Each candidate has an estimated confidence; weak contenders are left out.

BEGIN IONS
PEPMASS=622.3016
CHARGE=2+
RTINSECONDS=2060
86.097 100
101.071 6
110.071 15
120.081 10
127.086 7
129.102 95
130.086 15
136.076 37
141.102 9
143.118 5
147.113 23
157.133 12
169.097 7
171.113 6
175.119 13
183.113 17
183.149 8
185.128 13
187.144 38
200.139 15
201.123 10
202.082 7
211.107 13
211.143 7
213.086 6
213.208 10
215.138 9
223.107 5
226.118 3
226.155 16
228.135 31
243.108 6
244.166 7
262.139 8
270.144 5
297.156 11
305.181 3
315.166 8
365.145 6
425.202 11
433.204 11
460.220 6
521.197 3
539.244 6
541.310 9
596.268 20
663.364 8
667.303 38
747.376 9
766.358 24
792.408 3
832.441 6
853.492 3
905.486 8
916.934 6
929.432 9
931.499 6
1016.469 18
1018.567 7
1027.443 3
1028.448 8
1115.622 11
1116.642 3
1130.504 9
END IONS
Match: INSYVAGNYDK
Estimated probability: 99%
Elemental formula: C55H82N14O19 | Matched intensity: 58% | Backbone bonds with an ion: 9 of 10 | Observed mass: 1242.589 Da | Order taken from the database: Y4-V5
Peak annotations: 86.10 [immonium L/I], 129.10 [y1-H2O], 130.09 [y1-NH3], 136.08 [immonium Y], 143.12 [internal-VA-CO], 147.11 [y1], 171.11 [internal-VA], 200.14 [a2], 202.08 [internal-NS], 211.11 [b2-NH3], 228.14 [b2], 243.11 [internal-AGN], 262.14 [y2], 297.16 [b3-H2O], 315.17 [b3], 365.15 [internal-NSY], 425.20 [y3], 460.22 [b4-H2O], 539.24 [y4], 596.27 [y5], 667.30 [y6], 929.43 [y8], 1016.47 [y9], 1130.50 [y10]

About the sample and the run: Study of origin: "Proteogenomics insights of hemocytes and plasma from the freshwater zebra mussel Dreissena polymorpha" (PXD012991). Biological source: Dreissena polymorpha. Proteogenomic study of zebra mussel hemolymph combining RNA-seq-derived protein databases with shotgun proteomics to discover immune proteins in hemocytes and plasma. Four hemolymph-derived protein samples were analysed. Digest: trypsin. MS used: Q Exactive.